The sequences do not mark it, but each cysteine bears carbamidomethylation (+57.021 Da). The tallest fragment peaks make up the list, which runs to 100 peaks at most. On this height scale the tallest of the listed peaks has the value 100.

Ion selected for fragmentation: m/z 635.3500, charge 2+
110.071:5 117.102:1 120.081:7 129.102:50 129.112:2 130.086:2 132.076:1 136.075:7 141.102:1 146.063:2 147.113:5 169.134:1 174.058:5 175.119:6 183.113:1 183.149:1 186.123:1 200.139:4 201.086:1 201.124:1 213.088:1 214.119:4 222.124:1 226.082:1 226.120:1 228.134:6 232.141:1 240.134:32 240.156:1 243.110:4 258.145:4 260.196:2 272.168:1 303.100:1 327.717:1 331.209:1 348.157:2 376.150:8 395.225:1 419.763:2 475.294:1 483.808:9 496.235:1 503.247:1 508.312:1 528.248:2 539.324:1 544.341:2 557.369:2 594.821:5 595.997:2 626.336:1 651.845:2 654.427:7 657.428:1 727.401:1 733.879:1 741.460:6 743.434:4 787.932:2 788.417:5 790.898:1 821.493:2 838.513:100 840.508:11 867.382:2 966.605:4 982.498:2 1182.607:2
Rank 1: (carb)-MEKPSPLLVGR (prob. 0.99)
Formula: C55H96N16O16S; Calculated monoisotopic mass: 1268.6911 Da; Error: -4.4 ppm; Matched intensity: 51%; Bonds covered: 8 of 10; Observed mass: 1268.685 Da; Order not shown by the fragments: M1-E2
Annotation: 129.112 (immonium R) | 175.119 (y1) | 232.141 (y2) | 240.134 (internal EK-H2O) | 258.145 (internal EK) | 327.717 (y6^2) | 331.209 (y3) | 348.157 (b6-H2O^2) | 395.225 (internal PSPL) | 419.763 (y8^2) | 475.294 (y9-NH3^2) | 483.808 (y9^2) | 508.312 (internal PSPLL) | 539.324 (y10-H2O^2) | 557.369 (y5) | 626.336 (precursor-H2O^2) | 654.427 (y6) | 741.460 (y7) | 821.493 (y8-NH3) | 838.513 (y8) | 966.605 (y9)

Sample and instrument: organism=Homo sapiens. Fragmented by HCD.